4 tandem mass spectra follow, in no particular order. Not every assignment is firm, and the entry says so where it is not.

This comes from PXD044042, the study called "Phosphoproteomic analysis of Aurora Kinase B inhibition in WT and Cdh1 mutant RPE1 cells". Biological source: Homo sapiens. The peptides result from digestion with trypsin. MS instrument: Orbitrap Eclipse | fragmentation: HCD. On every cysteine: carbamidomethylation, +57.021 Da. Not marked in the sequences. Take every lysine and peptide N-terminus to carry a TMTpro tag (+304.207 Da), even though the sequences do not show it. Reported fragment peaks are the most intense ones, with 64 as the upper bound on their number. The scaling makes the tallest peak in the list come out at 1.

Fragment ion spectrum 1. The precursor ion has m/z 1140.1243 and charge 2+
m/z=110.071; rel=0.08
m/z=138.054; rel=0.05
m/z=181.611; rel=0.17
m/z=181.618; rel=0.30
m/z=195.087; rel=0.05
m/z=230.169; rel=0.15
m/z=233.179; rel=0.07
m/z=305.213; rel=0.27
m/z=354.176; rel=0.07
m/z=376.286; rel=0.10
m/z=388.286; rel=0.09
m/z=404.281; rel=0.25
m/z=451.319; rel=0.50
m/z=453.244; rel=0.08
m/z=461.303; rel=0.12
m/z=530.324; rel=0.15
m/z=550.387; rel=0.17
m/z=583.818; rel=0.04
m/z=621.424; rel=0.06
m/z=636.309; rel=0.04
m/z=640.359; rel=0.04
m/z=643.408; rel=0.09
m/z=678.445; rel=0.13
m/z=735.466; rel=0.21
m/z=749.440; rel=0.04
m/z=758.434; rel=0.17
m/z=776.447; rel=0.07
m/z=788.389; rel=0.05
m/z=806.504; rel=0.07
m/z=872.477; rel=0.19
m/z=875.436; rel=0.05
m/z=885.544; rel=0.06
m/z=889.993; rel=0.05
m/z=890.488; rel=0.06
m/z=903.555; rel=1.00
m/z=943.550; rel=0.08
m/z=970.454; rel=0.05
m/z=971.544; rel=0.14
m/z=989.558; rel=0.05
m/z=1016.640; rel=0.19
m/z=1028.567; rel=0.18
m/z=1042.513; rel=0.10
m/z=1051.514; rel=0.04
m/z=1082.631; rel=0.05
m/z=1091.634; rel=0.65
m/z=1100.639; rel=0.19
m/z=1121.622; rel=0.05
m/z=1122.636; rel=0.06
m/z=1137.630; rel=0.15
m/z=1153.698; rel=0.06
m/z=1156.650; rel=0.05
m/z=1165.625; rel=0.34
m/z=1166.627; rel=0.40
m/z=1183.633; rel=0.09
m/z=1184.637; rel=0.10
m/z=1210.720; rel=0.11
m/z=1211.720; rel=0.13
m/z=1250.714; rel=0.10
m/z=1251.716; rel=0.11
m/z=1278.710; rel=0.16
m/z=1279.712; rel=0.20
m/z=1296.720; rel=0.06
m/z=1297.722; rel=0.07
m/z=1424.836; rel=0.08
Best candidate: VGS(ph)LDNVGHLPAGGAVK
Posterior probability: 99%
Competing matches: nothing close
Elemental formula: C85[13C]14H166N23[15N]4O31P
Source protein: Microtubule-associated protein 4 (MAP4, P27816)
Protein's organism: Homo sapiens
Order not shown by the fragments: S3-N6
Peak assignments:
  110.071 immonium H
  195.087 GH internal
  305.213 tag ion
  354.176 PAGGA internal
  376.286 a(1)
  404.281 b(1)
  451.319 y(1)
  453.244 PAGGAV internal
  461.303 b(2)
  530.324 b(3)-H3PO4
  550.387 y(2)
  621.424 y(3)
  643.408 b(4)-H3PO4
  678.445 y(4)
  735.466 y(5)
  758.434 b(5)-H3PO4
  806.504 y(6)
  872.477 b(6)-H3PO4
  903.555 y(7)
  970.454 b(6)
  971.544 b(7)-H3PO4
  1016.640 y(8)
  1028.567 b(8)-H3PO4
  1051.514 b(7)-H2O
  1153.698 y(9)
  1165.625 b(9)-H3PO4
  1166.627 b(9)-H3PO4 isotope
  1210.720 y(10)
  1211.720 y(10) isotope
  1278.710 b(10)-H3PO4
  1279.712 b(10)-H3PO4 isotope

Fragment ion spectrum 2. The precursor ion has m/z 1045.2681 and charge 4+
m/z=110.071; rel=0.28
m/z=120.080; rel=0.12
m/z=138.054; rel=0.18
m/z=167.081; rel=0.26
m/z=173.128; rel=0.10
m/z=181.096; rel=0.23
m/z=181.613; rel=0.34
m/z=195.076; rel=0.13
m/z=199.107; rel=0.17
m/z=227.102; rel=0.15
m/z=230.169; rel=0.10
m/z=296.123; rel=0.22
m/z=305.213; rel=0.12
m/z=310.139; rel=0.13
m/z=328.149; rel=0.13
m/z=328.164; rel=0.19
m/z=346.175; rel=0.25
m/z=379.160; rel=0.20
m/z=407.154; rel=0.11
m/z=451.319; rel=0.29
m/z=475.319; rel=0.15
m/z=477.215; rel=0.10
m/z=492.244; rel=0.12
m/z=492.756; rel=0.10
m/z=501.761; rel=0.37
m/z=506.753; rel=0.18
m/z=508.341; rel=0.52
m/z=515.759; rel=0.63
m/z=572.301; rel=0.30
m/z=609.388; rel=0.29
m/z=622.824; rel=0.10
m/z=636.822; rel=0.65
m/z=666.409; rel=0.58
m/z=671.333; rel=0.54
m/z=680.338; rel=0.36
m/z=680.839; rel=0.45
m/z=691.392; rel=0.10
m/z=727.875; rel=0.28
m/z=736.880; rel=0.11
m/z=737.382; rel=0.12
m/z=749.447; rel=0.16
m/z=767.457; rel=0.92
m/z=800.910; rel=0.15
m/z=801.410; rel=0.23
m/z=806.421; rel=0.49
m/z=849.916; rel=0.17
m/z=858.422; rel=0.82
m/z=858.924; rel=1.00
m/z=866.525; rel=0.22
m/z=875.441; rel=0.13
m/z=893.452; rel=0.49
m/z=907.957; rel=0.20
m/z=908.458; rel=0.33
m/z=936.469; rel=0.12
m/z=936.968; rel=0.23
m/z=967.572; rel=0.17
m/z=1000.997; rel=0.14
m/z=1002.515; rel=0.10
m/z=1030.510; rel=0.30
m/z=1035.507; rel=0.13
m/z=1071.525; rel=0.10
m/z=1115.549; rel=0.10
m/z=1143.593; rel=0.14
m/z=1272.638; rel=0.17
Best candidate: GISEDSHLESLQDVGQSAAPTFMIS(ph)PETVTGTGK
Posterior probability: 70%
Competing matches: GISEDSHLESLQDVGQS(ph)AAPTFMISPETVTGTGK (prob. 20%); GISEDSHLESLQDVGQSAAPT(ph)FMISPETVTGTGK (prob. 5%)
Source protein: Microtubule-associated protein 4 (MAP4, P27816)
Protein's organism: Homo sapiens
Peak assignments, assuming the first:
  110.071 immonium H
  120.080 immonium F
  181.096 PT-H2O internal
  199.107 PT internal
  227.102 PE internal
  305.213 tag ion
  310.139 PET-H2O internal
  328.149 PET internal
  328.164 PTF-H2O internal
  346.175 PTF internal
  451.319 y(1)
  475.319 b(2)
  477.215 PTFM internal
  506.753 b(7)-H2O 2+
  508.341 y(2)
  515.759 b(7) 2+
  572.301 b(8) 2+
  609.388 y(3)
  636.822 b(9) 2+
  666.409 y(4)
  671.333 b(10)-H2O 2+
  680.338 b(10) 2+
  680.839 y(10) 2+
  691.392 b(4)
  727.875 b(11)-H2O 2+
  736.880 b(11) 2+
  737.382 y(11) 2+
  749.447 y(5)-H2O
  767.457 y(5)
  800.910 b(12) 2+
  801.410 b(12) 2+ isotope
  806.421 b(5)
  849.916 b(13)-NH3 2+
  858.422 b(13) 2+
  858.924 b(13) 2+ isotope
  866.525 y(6)
  875.441 b(6)-H2O
  893.452 b(6)
  907.957 b(14) 2+
  908.458 b(14) 2+ isotope
  936.469 b(15) 2+
  936.968 b(15) 2+ isotope
  967.572 y(7)
  1002.515 a(7)
  1030.510 b(7)
  1035.507 b(17)-NH3 2+
  1143.593 b(8)
  1272.638 b(9)

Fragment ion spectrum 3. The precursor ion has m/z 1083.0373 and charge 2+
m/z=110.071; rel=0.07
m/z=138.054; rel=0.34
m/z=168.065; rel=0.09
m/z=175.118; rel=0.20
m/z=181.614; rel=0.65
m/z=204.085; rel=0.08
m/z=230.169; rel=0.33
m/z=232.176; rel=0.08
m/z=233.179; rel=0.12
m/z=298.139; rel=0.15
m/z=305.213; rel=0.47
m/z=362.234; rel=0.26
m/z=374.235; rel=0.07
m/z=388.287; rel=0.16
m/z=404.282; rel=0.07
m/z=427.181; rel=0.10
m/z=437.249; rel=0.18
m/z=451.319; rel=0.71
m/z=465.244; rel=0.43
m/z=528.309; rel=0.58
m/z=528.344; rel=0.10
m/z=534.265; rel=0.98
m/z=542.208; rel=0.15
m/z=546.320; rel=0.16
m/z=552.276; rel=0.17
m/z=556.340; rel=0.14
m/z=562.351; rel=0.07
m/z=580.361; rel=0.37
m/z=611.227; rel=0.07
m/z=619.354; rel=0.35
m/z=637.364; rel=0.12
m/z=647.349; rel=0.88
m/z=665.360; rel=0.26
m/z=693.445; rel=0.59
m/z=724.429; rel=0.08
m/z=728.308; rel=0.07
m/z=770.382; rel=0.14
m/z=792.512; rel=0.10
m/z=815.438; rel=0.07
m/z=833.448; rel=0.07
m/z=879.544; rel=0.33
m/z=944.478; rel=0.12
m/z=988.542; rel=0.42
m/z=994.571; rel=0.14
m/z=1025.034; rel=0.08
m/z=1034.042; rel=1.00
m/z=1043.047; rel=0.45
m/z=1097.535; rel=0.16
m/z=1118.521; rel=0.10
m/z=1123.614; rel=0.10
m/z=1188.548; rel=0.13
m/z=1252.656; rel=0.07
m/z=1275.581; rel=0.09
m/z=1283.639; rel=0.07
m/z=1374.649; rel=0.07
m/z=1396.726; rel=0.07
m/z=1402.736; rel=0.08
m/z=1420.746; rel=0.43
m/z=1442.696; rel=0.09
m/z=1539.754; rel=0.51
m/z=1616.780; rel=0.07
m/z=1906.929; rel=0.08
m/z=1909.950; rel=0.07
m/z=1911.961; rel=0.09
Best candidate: CS(ph)LPAEEDSVLEK
Posterior probability: 99%
Competing matches: nothing close
Elemental formula: C77[13C]14H152N17[15N]4O34PS
Source protein: Microtubule-associated protein 4 (MAP4, P27816)
Protein's organism: Homo sapiens
Order not shown by the fragments: S2-L3, P4-A5
Peak assignments:
  298.139 PAE internal
  305.213 tag ion
  427.181 PAEE internal
  437.249 a(1)
  451.319 y(1)
  465.244 b(1)
  534.265 b(2)-H3PO4
  542.208 PAEED internal
  562.351 y(2)-H2O
  580.361 y(2)
  647.349 b(3)-H3PO4
  693.445 y(3)
  792.512 y(4)
  815.438 b(5)-H3PO4
  879.544 y(5)
  944.478 b(6)-H3PO4
  994.571 y(6)
  1034.042 p-H3PO4 2+
  1123.614 y(7)
  1188.548 b(8)-H3PO4
  1252.656 y(8)
  1275.581 b(9)-H3PO4
  1374.649 b(10)-H3PO4
  1402.736 y(10)-H2O
  1420.746 y(10)
  1616.780 b(12)-H3PO4

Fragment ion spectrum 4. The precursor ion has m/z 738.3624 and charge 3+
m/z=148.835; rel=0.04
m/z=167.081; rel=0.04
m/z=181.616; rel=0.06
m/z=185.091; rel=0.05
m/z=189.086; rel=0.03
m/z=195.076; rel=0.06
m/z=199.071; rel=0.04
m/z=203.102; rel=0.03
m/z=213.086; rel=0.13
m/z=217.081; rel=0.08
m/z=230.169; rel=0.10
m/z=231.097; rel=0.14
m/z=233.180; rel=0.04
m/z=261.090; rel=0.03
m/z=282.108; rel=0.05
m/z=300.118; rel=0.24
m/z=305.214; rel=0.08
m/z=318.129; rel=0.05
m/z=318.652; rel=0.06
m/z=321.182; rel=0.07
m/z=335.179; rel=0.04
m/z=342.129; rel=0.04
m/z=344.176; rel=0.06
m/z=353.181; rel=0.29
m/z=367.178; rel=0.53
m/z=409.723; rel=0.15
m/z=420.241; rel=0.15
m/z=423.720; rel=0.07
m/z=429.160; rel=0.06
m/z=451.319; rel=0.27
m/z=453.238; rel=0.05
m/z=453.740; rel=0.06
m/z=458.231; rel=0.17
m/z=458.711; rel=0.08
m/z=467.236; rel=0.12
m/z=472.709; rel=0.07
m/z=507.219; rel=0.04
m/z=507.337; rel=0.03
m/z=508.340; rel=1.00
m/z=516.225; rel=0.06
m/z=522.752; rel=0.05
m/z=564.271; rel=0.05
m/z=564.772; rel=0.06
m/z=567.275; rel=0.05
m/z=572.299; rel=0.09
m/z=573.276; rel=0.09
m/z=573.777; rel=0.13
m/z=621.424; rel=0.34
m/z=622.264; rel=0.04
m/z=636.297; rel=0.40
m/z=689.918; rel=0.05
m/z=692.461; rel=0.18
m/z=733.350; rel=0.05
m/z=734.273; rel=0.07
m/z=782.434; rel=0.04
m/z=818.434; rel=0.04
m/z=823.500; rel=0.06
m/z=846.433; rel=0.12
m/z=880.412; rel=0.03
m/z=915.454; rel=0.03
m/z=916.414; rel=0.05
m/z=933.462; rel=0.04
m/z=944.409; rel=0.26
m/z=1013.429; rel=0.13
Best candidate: DM(ox)S(ph)PLSETEMALGK
Posterior probability: 99%
Competing matches: nothing close
Elemental formula: C78[13C]14H156N17[15N]4O34PS2
Source protein: Microtubule-associated protein 4 (MAP4, P27816)
Protein's organism: Homo sapiens
Order not shown by the fragments: P4-L5, S6-E9
Peak assignments:
  189.086 SE-CO internal
  199.071 SE-H2O internal
  203.102 ET-CO internal
  213.086 ET-H2O internal
  217.081 SE internal
  231.097 ET internal
  261.090 EM internal
  300.118 SET-H2O internal
  305.214 tag ion
  318.129 SET internal
  420.241 b(1)
  451.319 y(1)
  508.340 y(2)
  567.275 b(2)
  621.424 y(3)
  636.297 b(3)-H3PO4
  692.461 y(4)
  733.350 b(4)-H3PO4
  734.273 b(3)
  823.500 y(5)
  846.433 b(5)-H3PO4
  880.412 b(5)-CH4SO
  916.414 a(5)
  933.462 b(6)-H3PO4
  944.409 b(5)
  1013.429 b(6)-H2O